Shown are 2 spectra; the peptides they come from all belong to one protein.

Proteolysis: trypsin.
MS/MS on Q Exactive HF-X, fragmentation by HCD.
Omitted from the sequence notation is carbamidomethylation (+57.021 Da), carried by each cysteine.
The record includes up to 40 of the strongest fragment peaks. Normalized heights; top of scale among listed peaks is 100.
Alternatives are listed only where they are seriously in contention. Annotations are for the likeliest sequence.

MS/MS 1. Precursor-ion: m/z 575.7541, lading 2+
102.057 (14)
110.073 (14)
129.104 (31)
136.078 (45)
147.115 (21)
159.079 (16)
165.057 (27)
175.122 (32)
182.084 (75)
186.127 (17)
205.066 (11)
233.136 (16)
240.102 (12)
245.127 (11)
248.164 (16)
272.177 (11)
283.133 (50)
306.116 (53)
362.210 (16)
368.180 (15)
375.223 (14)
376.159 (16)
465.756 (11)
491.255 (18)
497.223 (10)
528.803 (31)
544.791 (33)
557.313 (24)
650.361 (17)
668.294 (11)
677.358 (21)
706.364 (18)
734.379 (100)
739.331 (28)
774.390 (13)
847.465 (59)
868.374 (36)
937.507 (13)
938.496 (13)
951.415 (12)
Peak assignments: y1 +Y at 182.084, y2 +T at 283.133, b3 +VMH at 368.180, b4 +E at 497.223, b6 +NG at 668.294, b7 +A at 739.331, b8 +E at 868.374, b9-H2O at 951.415, immonium E at 102.057, immonium H at 110.073, immonium Y at 136.078
Putative IDs:
1. VMHENGAETY (prob. 0.99)

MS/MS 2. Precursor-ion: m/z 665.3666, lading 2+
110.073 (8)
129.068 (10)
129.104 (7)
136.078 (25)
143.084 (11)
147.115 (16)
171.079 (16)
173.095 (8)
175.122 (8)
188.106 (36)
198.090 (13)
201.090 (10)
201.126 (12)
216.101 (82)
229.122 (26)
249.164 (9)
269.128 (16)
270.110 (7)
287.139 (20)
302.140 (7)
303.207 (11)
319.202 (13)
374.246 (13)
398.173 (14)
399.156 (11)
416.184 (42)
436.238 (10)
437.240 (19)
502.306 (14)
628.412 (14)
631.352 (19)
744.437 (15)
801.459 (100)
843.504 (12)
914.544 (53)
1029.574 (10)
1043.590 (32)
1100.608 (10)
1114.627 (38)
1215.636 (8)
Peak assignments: y1 +K at 147.115, y3 +GV at 303.207, y4 +A at 374.246, y5 +Q at 502.306, y6 +E at 631.352, y7 +L at 744.437, y8 +G at 801.459, y9 +I at 914.544, y10 +E at 1043.590, y11 +A at 1114.627, b2 +NT at 216.101, b3 +A at 287.139, b4 +E at 416.184, y1-H2O at 129.104, b2-H2O at 198.090, b3-H2O at 269.128, b3-NH3 at 270.110, b4-H2O at 398.173, b4-NH3 at 399.156, a2 at 188.106, internal AG at 129.068, internal TA at 173.095, internal AE at 201.090, internal TAE at 302.140
Putative IDs:
1. NTAEIGLEQAGVK (prob. 0.99)

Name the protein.
Dihydrolipoyl dehydrogenase (lpdA, A0A1D2LH46, Brochothrix thermosphacta).

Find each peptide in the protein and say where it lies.
VMHENGAETY (129-138), NTAEIGLEQAGVK (277-289).

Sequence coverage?
Coverage = 23/467 residues = 5%.